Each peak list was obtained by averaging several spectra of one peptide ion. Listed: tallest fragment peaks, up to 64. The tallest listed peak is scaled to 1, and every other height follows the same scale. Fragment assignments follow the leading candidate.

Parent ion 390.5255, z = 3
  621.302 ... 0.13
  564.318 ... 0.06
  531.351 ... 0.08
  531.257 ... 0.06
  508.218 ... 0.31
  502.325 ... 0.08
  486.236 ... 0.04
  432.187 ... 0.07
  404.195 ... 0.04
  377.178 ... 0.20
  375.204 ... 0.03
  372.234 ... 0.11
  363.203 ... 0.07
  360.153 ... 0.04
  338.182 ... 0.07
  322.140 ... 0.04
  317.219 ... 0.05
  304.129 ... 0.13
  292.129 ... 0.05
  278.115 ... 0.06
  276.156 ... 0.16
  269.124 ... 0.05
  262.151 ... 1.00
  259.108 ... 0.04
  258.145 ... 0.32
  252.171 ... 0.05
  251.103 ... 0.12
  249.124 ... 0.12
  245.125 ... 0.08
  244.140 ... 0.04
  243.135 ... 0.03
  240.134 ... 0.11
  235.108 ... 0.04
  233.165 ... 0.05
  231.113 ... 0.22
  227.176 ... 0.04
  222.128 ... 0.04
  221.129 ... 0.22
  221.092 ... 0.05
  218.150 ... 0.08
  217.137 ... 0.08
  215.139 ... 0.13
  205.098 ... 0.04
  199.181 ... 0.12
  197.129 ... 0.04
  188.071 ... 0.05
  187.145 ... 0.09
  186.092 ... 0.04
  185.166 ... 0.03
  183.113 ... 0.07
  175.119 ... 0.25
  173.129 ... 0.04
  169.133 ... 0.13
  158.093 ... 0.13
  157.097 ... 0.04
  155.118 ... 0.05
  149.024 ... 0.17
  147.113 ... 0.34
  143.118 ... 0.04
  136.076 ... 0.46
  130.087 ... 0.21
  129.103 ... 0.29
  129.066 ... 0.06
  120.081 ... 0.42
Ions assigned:
- b2, 129.066
- imm(Y), 136.076
- y1-NH3, 158.093
- y1, 175.119
- internal GTV-H2O, 240.134
- y2-H2O, 244.140
- y2-NH3, 245.125
- internal GTV, 258.145
- y2, 262.151
- b3, 292.129
- internal YGT-H2O, 304.129
- internal YGT, 322.140
- y3-NH3, 360.153
- y3, 377.178
- b5-H2O, 432.187
- y4, 508.218
- b6-H2O, 531.257
- y5, 621.302
Likeliest peptide: GAYGTVIMDSR [99%]
Chemical formula: C49H80N14O17S
Calculated mass: 1168.5547 Da
Share of listed intensity explained: 44%
Protein: Glutamine--fructose-6-phosphate aminotransferase [isomerizing] (glmS, P17169)
Protein positions: 155-165
Organism: Escherichia coli

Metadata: Sample: Escherichia coli. Peptides were fragmented with HCD.